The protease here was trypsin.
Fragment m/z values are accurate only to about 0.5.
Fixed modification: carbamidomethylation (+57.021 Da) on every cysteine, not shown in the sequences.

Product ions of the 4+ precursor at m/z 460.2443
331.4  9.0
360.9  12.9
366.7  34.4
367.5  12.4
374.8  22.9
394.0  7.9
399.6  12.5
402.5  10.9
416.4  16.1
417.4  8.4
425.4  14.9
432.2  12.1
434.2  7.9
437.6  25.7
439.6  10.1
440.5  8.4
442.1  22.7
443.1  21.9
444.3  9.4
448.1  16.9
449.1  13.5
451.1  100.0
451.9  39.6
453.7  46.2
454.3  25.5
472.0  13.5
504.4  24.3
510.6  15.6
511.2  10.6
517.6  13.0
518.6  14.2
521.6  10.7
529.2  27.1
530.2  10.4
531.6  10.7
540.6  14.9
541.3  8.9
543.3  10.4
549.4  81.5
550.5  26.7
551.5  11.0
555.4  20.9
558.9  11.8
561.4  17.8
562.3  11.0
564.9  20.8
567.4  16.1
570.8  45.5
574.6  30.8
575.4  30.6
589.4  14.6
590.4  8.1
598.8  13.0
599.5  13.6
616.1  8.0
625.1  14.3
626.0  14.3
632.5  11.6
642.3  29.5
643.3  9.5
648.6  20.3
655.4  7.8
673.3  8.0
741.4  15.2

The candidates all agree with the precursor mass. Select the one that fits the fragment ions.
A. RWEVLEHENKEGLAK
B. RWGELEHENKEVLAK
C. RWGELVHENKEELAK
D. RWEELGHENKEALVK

It is C, RWGELVHENKEELAK.

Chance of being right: 99%
Fragment ions: y(9)+++ (366.7), y(7)++ (416.4), b(8)++ (504.4), b(4) (529.2), b(4) iso1 (530.2), y(9)++ (549.4), b(9)++ or y(14)+++ (561.4), y(5) (589.4), b(5) (642.3), b(5) iso1 (643.3), y(11)++ (655.4), b(6) (741.4)